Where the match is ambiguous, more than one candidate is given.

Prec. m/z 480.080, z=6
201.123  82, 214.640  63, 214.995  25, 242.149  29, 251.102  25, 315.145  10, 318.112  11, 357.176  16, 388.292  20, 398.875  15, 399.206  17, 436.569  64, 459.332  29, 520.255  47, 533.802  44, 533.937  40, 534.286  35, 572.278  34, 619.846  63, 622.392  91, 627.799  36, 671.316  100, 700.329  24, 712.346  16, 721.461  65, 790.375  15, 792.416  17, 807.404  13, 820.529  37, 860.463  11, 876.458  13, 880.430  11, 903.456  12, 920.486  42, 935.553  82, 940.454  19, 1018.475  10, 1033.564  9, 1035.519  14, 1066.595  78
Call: LQDLLHEALQDYELSQRHEEPRR (prob. 90%)
Molecular formula: C123H195N39O41 | Intensity explained: 26% | Bond coverage: 9 of 22 | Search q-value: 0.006 | Organism: Mus musculus | Residues whose order the peaks leave open: L1-Q2, L4-A8, Y12-E13, S15-E20, P21-R23
Fragment ions: 214.640 -> y3++, 398.875 -> y9+++, 436.569 -> y10+++, 533.937 -> y12+++, 572.278 -> y13+++, 242.149 -> b2, 357.176 -> b3, 920.486 -> b8, 1033.564 -> b9, 903.456 -> b8-NH3, 940.454 -> b16-NH3++, 399.206 -> y9+++ isotope

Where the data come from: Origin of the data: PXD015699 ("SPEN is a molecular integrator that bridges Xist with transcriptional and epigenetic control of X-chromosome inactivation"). The sample comes from Mus musculus. Cleavage enzyme: trypsin. Note that the data were acquired on Q Exactive HF-X with HCD fragmentation.